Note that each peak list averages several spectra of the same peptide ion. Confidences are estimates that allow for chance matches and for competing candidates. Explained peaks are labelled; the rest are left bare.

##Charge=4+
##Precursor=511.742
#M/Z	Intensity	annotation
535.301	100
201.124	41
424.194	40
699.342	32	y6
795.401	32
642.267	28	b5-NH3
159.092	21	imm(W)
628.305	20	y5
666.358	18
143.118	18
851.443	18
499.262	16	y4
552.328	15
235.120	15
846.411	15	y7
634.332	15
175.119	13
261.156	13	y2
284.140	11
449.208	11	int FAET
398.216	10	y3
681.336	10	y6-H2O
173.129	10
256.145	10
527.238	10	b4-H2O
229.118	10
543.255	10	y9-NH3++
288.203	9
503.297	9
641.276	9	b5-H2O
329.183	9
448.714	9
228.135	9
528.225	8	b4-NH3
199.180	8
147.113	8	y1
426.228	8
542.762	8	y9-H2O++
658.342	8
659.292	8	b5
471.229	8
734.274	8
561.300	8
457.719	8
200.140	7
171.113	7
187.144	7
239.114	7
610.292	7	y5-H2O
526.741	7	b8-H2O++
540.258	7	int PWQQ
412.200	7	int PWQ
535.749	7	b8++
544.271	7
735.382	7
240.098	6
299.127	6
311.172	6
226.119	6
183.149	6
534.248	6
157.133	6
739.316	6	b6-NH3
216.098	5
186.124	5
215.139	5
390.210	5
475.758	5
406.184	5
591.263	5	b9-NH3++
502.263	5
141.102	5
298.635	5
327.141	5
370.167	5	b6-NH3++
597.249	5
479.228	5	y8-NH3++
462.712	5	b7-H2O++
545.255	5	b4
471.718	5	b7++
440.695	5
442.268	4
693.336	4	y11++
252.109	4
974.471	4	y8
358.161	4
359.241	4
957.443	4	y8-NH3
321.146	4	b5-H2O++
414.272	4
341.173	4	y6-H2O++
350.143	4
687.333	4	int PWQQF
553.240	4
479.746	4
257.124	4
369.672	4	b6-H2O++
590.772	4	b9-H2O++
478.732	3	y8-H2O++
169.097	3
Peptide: QC(cam)K(cam)ANPWQQFAETHNK
Confidence: 0.70
Close rivals: (cam)-QC(cam)KANPWQQFAETHNK (prob. 0.25)
Source protein: Small ribosomal subunit protein bS1 (rpsA, P0AG67)

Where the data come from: The sample under study is from Escherichia coli. The fragmentation method was HCD.